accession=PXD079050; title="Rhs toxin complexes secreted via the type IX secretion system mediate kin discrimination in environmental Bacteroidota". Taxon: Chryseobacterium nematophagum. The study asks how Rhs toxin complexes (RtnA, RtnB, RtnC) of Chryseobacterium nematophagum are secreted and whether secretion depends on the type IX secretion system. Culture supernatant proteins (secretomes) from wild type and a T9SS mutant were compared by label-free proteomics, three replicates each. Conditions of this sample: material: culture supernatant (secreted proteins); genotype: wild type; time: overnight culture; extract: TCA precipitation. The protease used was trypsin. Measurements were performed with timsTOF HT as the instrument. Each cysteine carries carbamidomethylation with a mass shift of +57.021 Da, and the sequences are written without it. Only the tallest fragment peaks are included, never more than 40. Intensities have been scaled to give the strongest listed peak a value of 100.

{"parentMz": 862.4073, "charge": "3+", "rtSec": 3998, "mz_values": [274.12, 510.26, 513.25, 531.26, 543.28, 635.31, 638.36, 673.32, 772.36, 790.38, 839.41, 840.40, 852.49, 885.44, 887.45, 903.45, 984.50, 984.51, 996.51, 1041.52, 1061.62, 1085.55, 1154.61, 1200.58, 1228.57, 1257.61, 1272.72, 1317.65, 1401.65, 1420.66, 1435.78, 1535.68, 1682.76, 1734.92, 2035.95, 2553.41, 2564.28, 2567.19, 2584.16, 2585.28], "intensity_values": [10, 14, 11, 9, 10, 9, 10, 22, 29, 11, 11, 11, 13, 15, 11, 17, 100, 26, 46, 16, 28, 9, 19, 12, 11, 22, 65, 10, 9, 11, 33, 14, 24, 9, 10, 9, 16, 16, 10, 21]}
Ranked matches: {"SWASVTSAIFDYGDTPTLYDFTK": "very high, 99%"}
Modifications: none
Calculated mass: 2584.2010 Da
Order not shown by the fragments: S1-W2, A3-V5, T6-A8, T17-L18, D20-K23
Peak labels: b2 = 274.12, y4 = 510.26, b5-H2O = 513.25, b5 = 531.26, y9++ = 543.28, y5 = 673.32, b8-H2O = 772.36, b8 = 790.38, b9-H2O = 885.44, y7 = 887.45, b9 = 903.45, y8 = 984.50, y9 = 1085.55, y10 = 1200.58, y11 = 1257.61, y12 = 1420.66, y13 = 1535.68, y14 = 1682.76